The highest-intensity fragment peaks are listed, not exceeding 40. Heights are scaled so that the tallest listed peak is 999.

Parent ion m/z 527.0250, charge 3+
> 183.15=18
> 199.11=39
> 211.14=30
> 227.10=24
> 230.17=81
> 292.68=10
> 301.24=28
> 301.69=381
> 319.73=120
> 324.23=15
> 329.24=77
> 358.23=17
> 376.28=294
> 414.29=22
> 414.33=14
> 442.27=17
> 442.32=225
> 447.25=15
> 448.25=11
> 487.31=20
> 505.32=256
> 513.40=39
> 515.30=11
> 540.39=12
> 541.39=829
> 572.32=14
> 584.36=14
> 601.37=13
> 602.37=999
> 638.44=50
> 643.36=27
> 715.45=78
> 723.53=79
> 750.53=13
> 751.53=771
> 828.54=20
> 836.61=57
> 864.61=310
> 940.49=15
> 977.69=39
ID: [TMT6plex]-VLVPLLLPEK[TMT6plex]
Estimated probability: 99%
Modifications: a TMT 6/10/11-plex tag on the N-terminus and a TMT 6/10/11-plex tag on K10; Monoisotopic mass: 1578.0526 Da; Mass error: +0.4 ppm; Explained intensity: 94%; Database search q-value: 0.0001; Taxon: Felis catus; Observed mass: 1578.053 Da
What each peak is:
ion	m/z
internal PL-CO	183.15
internal PE-CO	199.11
internal PL	211.14
internal PE	227.10
whole tag	230.17
y3-H2O++	292.68
a1	301.24
y3++	301.69
internal PLL	324.23
b1	329.24
y4++	358.23
y1	376.28
a2	414.33
b2	442.32
y2-H2O	487.31
y2	505.32
a3	513.40
b3	541.39
y3-H2O	584.36
y3	602.37
b4	638.44
y4	715.45
a5	723.53
b5	751.53
y5	828.54
a6	836.61
b6	864.61
b7	977.69

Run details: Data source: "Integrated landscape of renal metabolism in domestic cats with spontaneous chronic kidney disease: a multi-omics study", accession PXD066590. Sample species: Felis catus. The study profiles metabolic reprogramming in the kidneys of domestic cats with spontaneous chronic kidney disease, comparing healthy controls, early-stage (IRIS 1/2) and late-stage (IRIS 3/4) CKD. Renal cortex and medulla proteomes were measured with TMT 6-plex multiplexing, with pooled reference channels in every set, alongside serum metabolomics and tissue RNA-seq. Recorded for this sample: material: kidney medulla. Proteins were subjected to digestion with trypsin. Measurements were performed with Orbitrap Fusion Lumos as the instrument.